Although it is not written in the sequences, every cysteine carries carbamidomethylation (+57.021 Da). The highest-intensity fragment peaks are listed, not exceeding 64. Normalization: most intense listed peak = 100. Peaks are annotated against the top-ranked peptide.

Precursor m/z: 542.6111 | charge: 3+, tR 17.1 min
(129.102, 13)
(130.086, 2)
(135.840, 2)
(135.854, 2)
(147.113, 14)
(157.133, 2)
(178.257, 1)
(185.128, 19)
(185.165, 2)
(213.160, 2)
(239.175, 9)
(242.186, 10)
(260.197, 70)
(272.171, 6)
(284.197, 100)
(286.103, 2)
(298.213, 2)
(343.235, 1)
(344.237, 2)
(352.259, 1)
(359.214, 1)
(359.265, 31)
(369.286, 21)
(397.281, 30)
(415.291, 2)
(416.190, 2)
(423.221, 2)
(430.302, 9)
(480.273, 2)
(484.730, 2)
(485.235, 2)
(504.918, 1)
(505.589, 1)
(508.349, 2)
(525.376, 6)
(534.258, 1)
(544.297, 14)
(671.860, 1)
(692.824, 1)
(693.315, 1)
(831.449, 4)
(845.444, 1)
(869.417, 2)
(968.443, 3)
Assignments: 129.102 = y1-H2O, 130.086 = y1-NH3, 147.113 = y1, 242.186 = b2, 484.730 = y8^2+, 485.235 = y8^2+ iso1, 504.918 = y13^3+, 692.824 = y12^2+, 968.443 = y8
Likeliest peptide: IKDSTLPAYKDSCK
Probability correct: 60%
Also possible: -

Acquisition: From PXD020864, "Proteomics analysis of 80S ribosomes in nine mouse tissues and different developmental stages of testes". The sample was sourced from Mus musculus. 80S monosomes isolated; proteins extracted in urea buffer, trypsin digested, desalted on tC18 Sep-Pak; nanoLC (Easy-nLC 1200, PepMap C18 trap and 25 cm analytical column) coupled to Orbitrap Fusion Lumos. Sample details: material: liver; time: adult; extract: 80S ribosome (monosome) proteins. Proteins were proteolysed with trypsin. The fragmentation method was HCD, and the measurements were made on Orbitrap Fusion Lumos.